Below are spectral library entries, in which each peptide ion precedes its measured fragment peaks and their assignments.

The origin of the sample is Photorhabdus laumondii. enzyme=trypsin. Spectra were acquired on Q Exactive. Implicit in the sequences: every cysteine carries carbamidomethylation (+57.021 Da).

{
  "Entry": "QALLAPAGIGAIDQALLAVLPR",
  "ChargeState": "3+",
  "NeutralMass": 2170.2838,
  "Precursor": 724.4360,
  "mass": [555.362,668.447,272.172,1095.654,781.531,385.257,484.326,497.309,852.569,963.572,313.187,722.423,446.767,980.626,894.467,696.391,175.119,409.244,695.889,945.535,1116.578,1336.795,200.103,1208.739,835.507,480.285,695.372,426.273,467.262,1049.522,384.222,892.532,185.129,357.176,244.094,418.256,482.285,229.118,226.119,255.146],
  "relInt": [1000,968,758,752,751,744,583,503,494,405,395,333,320,310,303,301,271,271,246,219,216,214,212,212,211,209,202,196,187,186,181,167,166,164,150,148,148,143,143,139],
  "annotation": ["y5","y6","y2","y10","y7","y3","y4","b5","y8","b11","b3","b8","","y9","","","y1","b4-NH3","","","","y13","b2","y11","b9","b5-NH3","","b4","internal PAGIGA","","","b10","internal AL","internal IDQ","internal DQ","","","internal ID","internal PAG","y2-NH3"]
}
Match probability: 0.99

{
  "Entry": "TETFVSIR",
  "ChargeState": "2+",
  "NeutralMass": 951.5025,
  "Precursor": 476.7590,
  "mass": [203.103,722.420,231.098,86.097,474.305,74.061,375.236,120.081,621.373,175.119,72.082,221.129,140.071,185.092,168.066,129.103,84.045,101.072,249.124,110.072,102.056,136.076,332.145,70.066,159.077,314.133,187.108,201.124,187.144,187.072,437.228,145.097,467.754,147.113,233.165,288.203,84.082,213.087,851.463,358.210],
  "relInt": [1000,835,659,526,394,339,329,324,309,199,158,155,151,138,138,111,103,96,86,85,84,83,83,80,78,73,71,69,68,63,62,60,57,55,53,51,49,48,46,44],
  "annotation": ["a2","y6","b2","Imm-L/I","y4","a1","y3","Imm-F","y5","y1","Imm-V","internal TF-CO","","","","","Imm-E-H2O","","internal TF","","Imm-E","","b3","","","b3-H2O","internal VS","internal SI","","","","","precursor-H2O++","","","y2","","b2-H2O","y7","y3-NH3"]
}
Match probability: 0.99

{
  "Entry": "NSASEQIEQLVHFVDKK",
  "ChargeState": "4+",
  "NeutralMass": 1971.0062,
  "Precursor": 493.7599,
  "mass": [275.208,612.841,621.846,773.432,202.082,678.387,548.814,147.113,872.504,636.372,273.119,617.252,240.098,557.325,258.109,471.179,506.221,548.321,360.152,371.193,985.584,174.087,499.230,604.331,197.129,968.482,353.182,748.399,387.222,950.473,489.197,342.141,345.140,733.907,599.236,822.419,390.235,157.061,489.305,587.390],
  "relInt": [1000,849,803,597,561,535,526,508,429,371,360,356,343,341,323,311,296,295,253,252,248,247,246,221,218,215,207,206,193,190,190,189,177,175,172,169,152,147,144,143],
  "annotation": ["y2","y10-H2O++","y10++","y6","b2","y11++","y9-NH3++","y1","y7","y5","b3","b6","internal EQ-H2O","y9++","internal EQ","b5-H2O","","y9-H2O++","b4","internal EQI","y8","a2","internal HFVD","","","","internal EQI-H2O","","y6++","","b5","b4-H2O","internal SEQ","y12-NH3++","","","y3","","y4",""]
}
Match probability: 0.99